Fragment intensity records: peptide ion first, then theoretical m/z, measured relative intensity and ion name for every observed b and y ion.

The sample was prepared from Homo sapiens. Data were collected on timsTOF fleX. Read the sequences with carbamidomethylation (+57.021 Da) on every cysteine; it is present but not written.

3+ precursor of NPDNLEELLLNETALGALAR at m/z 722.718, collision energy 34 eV
925.4261 / 100 b8; 600.3828 / 67 y6; 677.9062 / 58 y13^2; 487.2987 / 51 y5; 327.1299 / 49 b3;
1128.6372 / 38 y11; 441.1729 / 35 b4; 1038.5103 / 34 b9; 772.4676 / 34 y8; 671.4199 / 33 y7;
683.2995 / 32 b6; 554.2569 / 32 b5; 812.3421 / 29 b7; 359.2401 / 27 y3; 430.2773 / 24 y4;
1015.5531 / 23 y10; 901.5101 / 15 y9; 1151.5942 / 14 b10; 1394.6798 / 5 b12; 1265.6372 / 5 b11

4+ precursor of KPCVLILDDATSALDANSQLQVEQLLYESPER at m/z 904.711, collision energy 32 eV
780.3522 / 100 y6; 488.2463 / 96 y4; 893.4363 / 65 y7; 567.7931 / 56 y9^2; 866.4492 / 55 y14^2;
692.8607 / 53 b13^2; 563.3022 / 53 b10^2; 842.4348 / 49 b16^2; 802.4199 / 48 y13^2; 1362.1997 / 44 b25^2;
966.9867 / 44 y16^2; 899.4562 / 43 b17^2; 617.2889 / 43 y5; 632.3144 / 42 y10^2; 806.9162 / 39 b15^2;
681.8486 / 38 y11^2; 1060.0188 / 38 y18^2; 749.4027 / 35 b14^2; 613.8261 / 35 b11^2; 942.9722 / 34 b18^2;
1127.5729 / 34 b21^2; 1226.6449 / 34 b11; 1152.0793 / 33 y20^2; 909.9653 / 32 y15^2; 1002.5052 / 32 y17^2;
1006.5204 / 31 y8; 1362.6899 / 30 y11; 1195.5953 / 29 y21^2; 527.7837 / 28 b9^2; 1116.5608 / 28 y19^2;
1246.1191 / 26 y22^2; 1134.5790 / 26 y9; 1263.6216 / 25 y10; 1063.5436 / 25 b20^2; 401.2143 / 24 y3;
1125.5973 / 24 b10; 1177.1071 / 24 b22^2; 598.3381 / 23 b5; 1418.7417 / 22 b26^2; 1241.6283 / 21 b23^2;
657.3421 / 21 b12^2; 824.5063 / 21 b7; 1007.0015 / 21 b19^2; 1305.6576 / 19 b24^2; 1384.7141 / 17 b13;
711.4222 / 12 b6; 745.8779 / 10 y12^2

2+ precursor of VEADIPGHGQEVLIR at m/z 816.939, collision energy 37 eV
819.3995 / 100 b8; 1105.6113 / 35 y10; 528.2664 / 34 b5; 625.3192 / 34 b6; 415.1823 / 32 b4;
1008.5585 / 24 y9; 1218.6953 / 19 y11; 1404.7594 / 12 y13; 814.4781 / 9 y7

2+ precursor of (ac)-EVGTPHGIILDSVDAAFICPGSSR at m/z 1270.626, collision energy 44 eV
994.4775 / 100 y9; 503.2572 / 94 y5; 349.1830 / 89 y3; 1261.6423 / 69 b12; 1180.5415 / 64 y11;
946.4993 / 62 b9; 1065.5146 / 42 y10; 663.2879 / 38 y6; 923.4404 / 38 y8; 1366.6420 / 12 y13

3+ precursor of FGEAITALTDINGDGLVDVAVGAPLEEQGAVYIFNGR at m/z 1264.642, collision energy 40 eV
796.9070 / 100 y14^2; 493.2518 / 98 y4; 769.3992 / 95 y6; 803.4298 / 85 b8; 606.3358 / 78 y5;
346.1833 / 64 y3; 832.4255 / 59 y15^2; 996.5261 / 59 y9; 860.9363 / 49 y16^2; 405.1768 / 48 b4;
945.9891 / 39 y18^2; 904.4775 / 36 b9; 1132.5885 / 31 b11; 1124.5847 / 24 y10; 868.4676 / 19 y7

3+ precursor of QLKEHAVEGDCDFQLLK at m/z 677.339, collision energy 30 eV
354.1954 / 100 b6^2; 1095.5139 / 85 y9; 894.9329 / 58 y15^2; 403.7296 / 55 b7^2; 707.3835 / 49 b6;
923.4655 / 49 y7; 806.4519 / 43 b7; 648.4079 / 43 y5; 1038.4924 / 40 y8; 260.1969 / 39 y2;
1224.5565 / 38 y10; 468.2509 / 37 b8^2; 829.3674 / 37 b14^2; 554.2751 / 35 b10^2; 763.4349 / 31 y6;
935.4945 / 27 b8; 765.3381 / 26 b13^2; 636.3464 / 25 b5; 496.7616 / 24 b9^2; 662.3161 / 24 y11^2;
691.8039 / 22 b12^2; 766.3641 / 21 y13^2; 885.9094 / 21 b15^2; 373.2809 / 21 y3; 942.4515 / 18 b16^2;
462.2364 / 18 y7^2; 612.7819 / 18 y10^2; 318.6768 / 15 b5^2; 1323.6249 / 15 y11; 499.2875 / 15 b4;
1394.6620 / 15 y12; 697.8347 / 15 y12^2; 830.8854 / 15 y14^2; 242.1499 / 14 b2; 951.4749 / 14 y16^2;
519.7499 / 14 y8^2; 548.2606 / 12 y9^2; 501.3395 / 11 y4; 992.5160 / 10 b9; 634.2904 / 8 b11^2;
370.2449 / 6 b3; 1107.5430 / 5 b10

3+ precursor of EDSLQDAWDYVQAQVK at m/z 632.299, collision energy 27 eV
445.2769 / 100 y4; 950.4942 / 98 y8; 573.3355 / 88 y5; 672.4039 / 77 y6; 573.2515 / 59 b5;
445.1929 / 53 b4; 568.7904 / 44 y9^2; 246.1812 / 39 y2; 1136.5735 / 36 y9; 1060.4218 / 32 b9;
725.8517 / 31 y12^2; 835.4672 / 31 y7; 945.3948 / 30 b8; 1207.6106 / 30 y10; 418.2372 / 29 y7^2;
688.2784 / 26 b6; 374.2398 / 23 y3; 759.3156 / 20 b7; 1223.4851 / 14 b10

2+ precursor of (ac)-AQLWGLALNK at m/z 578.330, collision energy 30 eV
782.4196 / 100 b7; 711.3824 / 98 b6; 895.5036 / 73 b8; 445.2769 / 28 y4; 261.1557 / 25 y2;
374.2398 / 24 y3; 801.4617 / 19 y7; 1042.6044 / 14 y9

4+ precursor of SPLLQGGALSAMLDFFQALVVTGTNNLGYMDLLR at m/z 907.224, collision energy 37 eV
867.4393 / 100 y7; 810.4178 / 81 y6; 1126.5925 / 51 b12; 783.9009 / 51 y14^2; 655.3321 / 48 y11^2;
547.7868 / 47 y9^2; 411.2602 / 45 b4; 405.7126 / 44 y6^2; 924.5149 / 43 b10; 833.4351 / 41 y15^2;
837.4829 / 41 b9; 683.8428 / 41 y12^2; 995.5520 / 38 b11; 401.2871 / 37 y3; 925.4957 / 36 y17^2;
647.3545 / 33 y5; 989.5250 / 33 y18^2; 596.3402 / 30 b6; 734.3666 / 30 y13^2; 889.9771 / 27 y16^2;
1648.8403 / 27 b16; 1665.8629 / 26 y15; 516.3140 / 25 y4; 1250.6489 / 24 y22^2; 1316.1691 / 24 y23^2;
1063.0592 / 23 y19^2; 1501.7720 / 22 b15; 653.3617 / 20 b7; 1354.7035 / 14 b14; 980.5234 / 12 y8;
1366.6783 / 12 y12; 1208.6093 / 10 y10; 1239.6765 / 10 b13; 1094.5663 / 9 y9; 539.3188 / 7 b5;
1467.7261 / 5 y13; 1351.6876 / 5 y24^2; 724.3988 / 4 b8

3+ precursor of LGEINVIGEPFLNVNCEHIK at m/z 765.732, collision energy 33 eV
941.9777 / 100 y16^2; 685.8479 / 67 y11^2; 739.4349 / 65 b7; 835.4219 / 64 y14^2; 300.1554 / 60 b3;
1126.5674 / 60 y9; 1063.0410 / 57 y18^2; 1022.5517 / 54 b10; 925.4989 / 53 b9; 998.5197 / 50 y17^2;
1091.5516 / 50 y19^2; 527.2824 / 48 b5; 800.3719 / 46 y6; 450.2238 / 43 y7^2; 507.2453 / 38 y8^2;
626.3508 / 37 b6; 1169.6201 / 32 b11; 796.4564 / 30 b8; 778.8799 / 29 y13^2; 413.2395 / 28 b4;
750.3692 / 28 y12^2; 1013.4833 / 26 y8; 899.4404 / 25 y7

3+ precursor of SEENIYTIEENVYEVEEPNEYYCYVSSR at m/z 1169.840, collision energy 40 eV
719.3088 / 100 y11^2; 736.3148 / 81 b6; 1043.9386 / 79 y16^2; 848.3514 / 75 y13^2; 1150.4943 / 75 y18^2;
349.1830 / 66 y3; 1468.1344 / 59 y23^2; 771.3454 / 57 y6; 573.2515 / 54 b5; 1279.5369 / 43 y20^2;
950.4465 / 42 b8; 1208.5317 / 29 b10; 837.3625 / 27 b7; 934.4088 / 25 y7; 1437.6104 / 24 y11;
1584.7064 / 11 b13

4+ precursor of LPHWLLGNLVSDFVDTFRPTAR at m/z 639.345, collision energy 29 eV
706.3519 / 100 y12^2; 755.8860 / 63 y13^2; 522.8031 / 33 b9^2; 931.5148 / 28 b8; 482.2540 / 23 y8^2;
615.8533 / 23 b11^2; 531.7881 / 21 y9^2; 812.4281 / 19 y14^2; 662.8359 / 17 y11^2; 605.3224 / 16 y10^2;
466.2610 / 16 b8^2; 1044.5989 / 14 b9; 760.4504 / 11 b6; 647.3664 / 11 b5; 817.4719 / 10 b7;
534.2823 / 8 b4; 1143.6674 / 6 b10

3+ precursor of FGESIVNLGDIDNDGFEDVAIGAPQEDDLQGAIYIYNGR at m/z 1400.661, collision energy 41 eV
990.4765 / 100 y18^2; 334.1397 / 83 b3; 509.2467 / 75 y4; 633.3243 / 62 b6; 898.4781 / 57 y7;
1047.0186 / 53 y19^2; 926.4472 / 50 y16^2; 1528.1995 / 49 y28^2; 1082.5371 / 48 y20^2; 747.3672 / 47 b7;
1145.5837 / 37 b11; 232.1404 / 35 y2; 622.3307 / 33 y5; 961.9658 / 32 y17^2; 534.2559 / 27 b5;
785.3940 / 27 y6; 1026.5367 / 25 y9; 1154.5953 / 19 y10; 860.4512 / 18 b8; 1356.1510 / 8 y25^2